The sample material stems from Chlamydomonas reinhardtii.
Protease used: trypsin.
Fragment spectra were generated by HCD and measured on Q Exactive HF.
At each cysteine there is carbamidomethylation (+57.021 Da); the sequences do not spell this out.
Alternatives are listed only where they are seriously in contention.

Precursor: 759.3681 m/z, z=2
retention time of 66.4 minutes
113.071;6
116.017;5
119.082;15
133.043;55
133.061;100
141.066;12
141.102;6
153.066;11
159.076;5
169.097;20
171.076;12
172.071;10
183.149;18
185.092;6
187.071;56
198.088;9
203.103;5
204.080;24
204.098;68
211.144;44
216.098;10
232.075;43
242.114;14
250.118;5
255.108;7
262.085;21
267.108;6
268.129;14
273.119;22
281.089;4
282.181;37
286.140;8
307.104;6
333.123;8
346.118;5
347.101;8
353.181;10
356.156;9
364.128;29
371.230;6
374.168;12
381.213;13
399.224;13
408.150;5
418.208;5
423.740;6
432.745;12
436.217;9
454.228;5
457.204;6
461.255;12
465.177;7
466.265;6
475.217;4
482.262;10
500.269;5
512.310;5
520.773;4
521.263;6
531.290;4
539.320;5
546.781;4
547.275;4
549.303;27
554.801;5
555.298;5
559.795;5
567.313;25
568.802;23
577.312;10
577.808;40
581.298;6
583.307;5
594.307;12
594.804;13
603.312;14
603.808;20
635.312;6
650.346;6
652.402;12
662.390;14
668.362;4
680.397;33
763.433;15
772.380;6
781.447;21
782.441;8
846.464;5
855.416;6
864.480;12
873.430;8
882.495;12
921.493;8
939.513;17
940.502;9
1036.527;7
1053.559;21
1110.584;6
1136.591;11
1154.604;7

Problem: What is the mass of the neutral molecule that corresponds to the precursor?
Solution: Computed: 1516.722 Da. Method: (m/z − 1.00728) × 2.

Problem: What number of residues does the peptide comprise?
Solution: Length: 15 residues.

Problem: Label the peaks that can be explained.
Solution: 133.061 y1 +N; 204.098 y2 +A; 364.128 y3 +C; 465.177 y4 +T; 211.144 b2 +LP; 282.181 b3 +A; 466.265 b5 +PS; 567.313 b6 +T; 680.397 b7 +I; 781.447 b8 +T; 882.495 b9 +T; 939.513 b10 +G; 1053.559 b11 +N; 1154.604 b12 +T; 187.071 y2-NH3; 346.118 y3-H2O; 347.101 y3-NH3; 549.303 b6-H2O; 662.390 b7-H2O; 763.433 b8-H2O; 864.480 b9-H2O; 1036.527 b11-NH3; 1136.591 b12-H2O; 183.149 a2; 539.320 a6; 652.402 a7; 141.066 int(TG-H2O); 141.102 int(PA-CO); 159.076 int(TG); 169.097 int(PA); 172.071 int(GN); 185.092 int(PS); 198.088 int(NT-H2O); 203.103 int(TT); 204.080 int(CA-CO); 216.098 int(NT); 232.075 int(CA); 255.108 int(TGN-H2O); 262.085 int(TC); 268.129 int(PST-H2O); 273.119 int(TGN); 286.140 int(PST); 333.123 int(TCA); 353.181 int(PAPS); 374.168 int(TTGN); 399.224 int(PSTI); 454.228 int(PAPST); 500.269 int(PSTIT); 133.043 C(cam) immonium

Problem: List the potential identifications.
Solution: LPAPSTITTGNTCAN
Probability correct: 98%

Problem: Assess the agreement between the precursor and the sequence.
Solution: Referenced to the computed m/z of 759.3669, the error is +1.6 ppm.

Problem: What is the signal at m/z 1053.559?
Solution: The peak at m/z 1053.559 is the ion b11, which here means the first 11 residues (LPAPSTITTGN), charge 1+.

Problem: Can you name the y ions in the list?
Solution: y1, y2, y3 and y4.

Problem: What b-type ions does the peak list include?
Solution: b2, b3, b5, b6, b7, b8, b9, b10, b11 and b12.